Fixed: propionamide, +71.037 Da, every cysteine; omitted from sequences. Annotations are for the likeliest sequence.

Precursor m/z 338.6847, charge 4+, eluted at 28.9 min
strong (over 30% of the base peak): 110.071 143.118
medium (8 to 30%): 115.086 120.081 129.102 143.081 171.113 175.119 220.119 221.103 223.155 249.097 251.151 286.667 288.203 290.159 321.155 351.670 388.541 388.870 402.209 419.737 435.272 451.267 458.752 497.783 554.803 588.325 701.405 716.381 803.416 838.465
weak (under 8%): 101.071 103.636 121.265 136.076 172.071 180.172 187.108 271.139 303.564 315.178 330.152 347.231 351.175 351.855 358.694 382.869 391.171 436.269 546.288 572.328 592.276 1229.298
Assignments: 143.12 (a2), 110.07 (imm(H)), 435.27 (y3), 402.21 (y7^2), 175.12 (y1), 288.20 (y2), 171.11 (b2), 251.15 (internal-HL), 458.75 (y8^2), 120.08 (imm(F)), 223.16 (internal-HL-28), 803.42 (y7), 716.38 (y6), 286.67 (y4^2), 358.69 (y6^2), 315.18 (y5^2), 101.07 (imm(Q)), 351.86 (y9^3), 572.33 (y4)
Suggested sequence: GLQHLSSGHFLR
How sure: almost certain
Modified residues: none | Molecular formula: C60H94N20O16 | Calculated monoisotopic mass: 1350.7157 Da | Matched intensity: 47% | Cleavages seen: 10 of 11 | Protein's organism: Bos taurus | Observed mass: 1350.710 Da | Specificity: one end was not made by the enzyme | Order taken from the database: G1-L2

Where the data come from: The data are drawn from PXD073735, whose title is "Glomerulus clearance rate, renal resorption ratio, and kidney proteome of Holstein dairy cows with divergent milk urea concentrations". Species: Bos taurus. Recorded for this sample: strain: German Holstein; material: kidney cortex and medulla; medium: total mixed ration, 15% crude protein. Cleaved with trypsin. Source instrument: Q Exactive HF.